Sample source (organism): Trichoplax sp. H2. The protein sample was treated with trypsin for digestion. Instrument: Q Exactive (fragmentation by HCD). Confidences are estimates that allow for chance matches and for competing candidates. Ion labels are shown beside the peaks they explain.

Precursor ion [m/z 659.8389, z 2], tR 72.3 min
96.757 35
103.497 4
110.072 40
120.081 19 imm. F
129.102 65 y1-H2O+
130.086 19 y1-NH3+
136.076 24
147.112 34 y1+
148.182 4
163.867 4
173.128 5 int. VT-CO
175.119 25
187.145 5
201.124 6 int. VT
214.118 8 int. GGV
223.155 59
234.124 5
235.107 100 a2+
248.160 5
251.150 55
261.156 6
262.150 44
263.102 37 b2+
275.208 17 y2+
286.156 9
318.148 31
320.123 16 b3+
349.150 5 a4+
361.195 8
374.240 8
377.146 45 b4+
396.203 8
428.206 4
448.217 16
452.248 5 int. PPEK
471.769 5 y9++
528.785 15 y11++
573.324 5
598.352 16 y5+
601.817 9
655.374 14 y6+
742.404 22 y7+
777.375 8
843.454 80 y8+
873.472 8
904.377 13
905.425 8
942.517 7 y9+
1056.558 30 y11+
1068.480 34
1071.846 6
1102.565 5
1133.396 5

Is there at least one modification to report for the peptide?
No reportable modification.

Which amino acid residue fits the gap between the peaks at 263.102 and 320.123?
Subtraction gives 57.021, which matches the residue mass of glycine (G) (57.021).

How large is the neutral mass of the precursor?
In daltons, 1317.663, from (m/z − 1.00728) × 2.

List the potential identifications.
DFGGVTSGPPEKK (confident)

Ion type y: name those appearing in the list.
y1, y2, y5, y6, y7, y8, y9 and y11.

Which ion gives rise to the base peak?
The peak at m/z 235.107 is a2+: the first 2 residues (DF), charge 1+, minus CO.

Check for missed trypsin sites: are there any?
The enzyme failed to cut after K12, giving a count of 1.

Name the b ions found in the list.
b2, b3 and b4.